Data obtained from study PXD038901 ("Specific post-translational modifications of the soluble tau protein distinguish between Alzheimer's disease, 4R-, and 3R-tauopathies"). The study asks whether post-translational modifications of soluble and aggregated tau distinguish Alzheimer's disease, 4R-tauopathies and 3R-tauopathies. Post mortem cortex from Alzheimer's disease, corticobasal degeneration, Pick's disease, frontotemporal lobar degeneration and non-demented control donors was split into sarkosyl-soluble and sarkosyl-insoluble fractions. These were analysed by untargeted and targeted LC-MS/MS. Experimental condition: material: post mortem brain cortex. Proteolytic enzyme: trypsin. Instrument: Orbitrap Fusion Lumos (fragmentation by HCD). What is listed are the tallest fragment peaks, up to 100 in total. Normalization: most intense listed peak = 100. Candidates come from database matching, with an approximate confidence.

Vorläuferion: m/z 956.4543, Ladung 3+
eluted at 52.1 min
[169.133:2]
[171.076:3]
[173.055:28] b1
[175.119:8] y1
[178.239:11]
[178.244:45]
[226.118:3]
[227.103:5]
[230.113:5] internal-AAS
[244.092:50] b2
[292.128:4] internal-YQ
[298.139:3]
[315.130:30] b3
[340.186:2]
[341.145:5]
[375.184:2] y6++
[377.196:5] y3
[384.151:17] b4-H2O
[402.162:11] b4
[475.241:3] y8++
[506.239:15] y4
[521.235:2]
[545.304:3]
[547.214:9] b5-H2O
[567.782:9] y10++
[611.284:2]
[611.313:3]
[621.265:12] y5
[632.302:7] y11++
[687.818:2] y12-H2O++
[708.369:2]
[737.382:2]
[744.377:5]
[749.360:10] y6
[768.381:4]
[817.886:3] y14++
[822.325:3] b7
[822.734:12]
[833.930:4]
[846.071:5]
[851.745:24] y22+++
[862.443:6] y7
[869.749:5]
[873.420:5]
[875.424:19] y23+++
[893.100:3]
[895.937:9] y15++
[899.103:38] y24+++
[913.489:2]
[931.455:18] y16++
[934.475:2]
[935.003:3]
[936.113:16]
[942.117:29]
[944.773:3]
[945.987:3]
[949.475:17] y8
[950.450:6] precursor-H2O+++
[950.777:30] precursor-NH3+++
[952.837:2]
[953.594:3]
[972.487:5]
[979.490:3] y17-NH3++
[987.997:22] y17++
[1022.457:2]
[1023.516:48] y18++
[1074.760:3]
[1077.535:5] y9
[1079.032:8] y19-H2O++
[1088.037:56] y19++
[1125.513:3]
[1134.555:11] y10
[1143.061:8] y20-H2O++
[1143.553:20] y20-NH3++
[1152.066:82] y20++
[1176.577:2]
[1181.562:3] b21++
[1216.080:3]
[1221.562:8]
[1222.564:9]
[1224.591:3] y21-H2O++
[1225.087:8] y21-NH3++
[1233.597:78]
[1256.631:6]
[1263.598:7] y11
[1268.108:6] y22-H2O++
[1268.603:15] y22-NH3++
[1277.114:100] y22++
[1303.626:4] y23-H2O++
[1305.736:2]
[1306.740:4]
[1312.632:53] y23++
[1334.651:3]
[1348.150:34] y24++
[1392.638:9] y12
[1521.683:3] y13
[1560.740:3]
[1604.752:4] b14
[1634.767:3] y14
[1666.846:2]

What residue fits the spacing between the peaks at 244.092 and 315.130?
The distance between the peaks is 71.038, which fits the residue mass of alanine (A), 71.037.

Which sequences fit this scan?
[Carbamyl]-EAASYQEALARLEEEGQSLKDEMAR, probability 0.90